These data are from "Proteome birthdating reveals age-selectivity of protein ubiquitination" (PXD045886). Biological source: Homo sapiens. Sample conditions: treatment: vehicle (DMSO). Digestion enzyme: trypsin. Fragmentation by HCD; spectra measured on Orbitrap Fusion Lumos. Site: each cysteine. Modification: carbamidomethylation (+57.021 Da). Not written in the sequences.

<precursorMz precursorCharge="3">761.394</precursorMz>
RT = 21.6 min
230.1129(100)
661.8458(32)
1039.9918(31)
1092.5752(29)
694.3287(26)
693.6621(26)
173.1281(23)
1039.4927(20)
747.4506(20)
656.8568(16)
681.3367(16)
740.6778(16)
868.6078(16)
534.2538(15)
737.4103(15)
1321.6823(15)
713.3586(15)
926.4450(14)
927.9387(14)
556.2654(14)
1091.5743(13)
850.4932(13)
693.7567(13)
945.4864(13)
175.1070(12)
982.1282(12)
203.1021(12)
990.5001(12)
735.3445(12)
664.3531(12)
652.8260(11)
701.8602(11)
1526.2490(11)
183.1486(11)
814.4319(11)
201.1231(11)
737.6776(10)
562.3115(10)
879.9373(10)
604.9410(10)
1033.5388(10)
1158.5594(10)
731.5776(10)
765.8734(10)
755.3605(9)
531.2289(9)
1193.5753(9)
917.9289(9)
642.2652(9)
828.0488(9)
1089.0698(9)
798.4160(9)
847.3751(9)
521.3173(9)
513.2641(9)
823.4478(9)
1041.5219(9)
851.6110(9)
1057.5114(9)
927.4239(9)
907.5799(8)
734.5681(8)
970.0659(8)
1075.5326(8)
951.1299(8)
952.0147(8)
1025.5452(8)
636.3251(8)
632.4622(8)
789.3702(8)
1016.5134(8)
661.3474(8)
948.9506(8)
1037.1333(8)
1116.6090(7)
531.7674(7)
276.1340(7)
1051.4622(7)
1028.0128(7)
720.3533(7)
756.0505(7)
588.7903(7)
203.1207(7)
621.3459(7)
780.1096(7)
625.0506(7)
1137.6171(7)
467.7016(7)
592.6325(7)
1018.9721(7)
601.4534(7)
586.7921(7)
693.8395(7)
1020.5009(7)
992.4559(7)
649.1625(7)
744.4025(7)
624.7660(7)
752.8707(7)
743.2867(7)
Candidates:
  GAHGIIVVYDVTDQESYANVK(+4.03) 60%
Measured neutral mass: 2281.160 Da
Ions assigned:
b13-H2O^2+	661.8458
y9-H2O	1039.4927
b8	747.4506
y7	814.4319
y10	1158.5594
y9	1057.5114
b10	1025.5452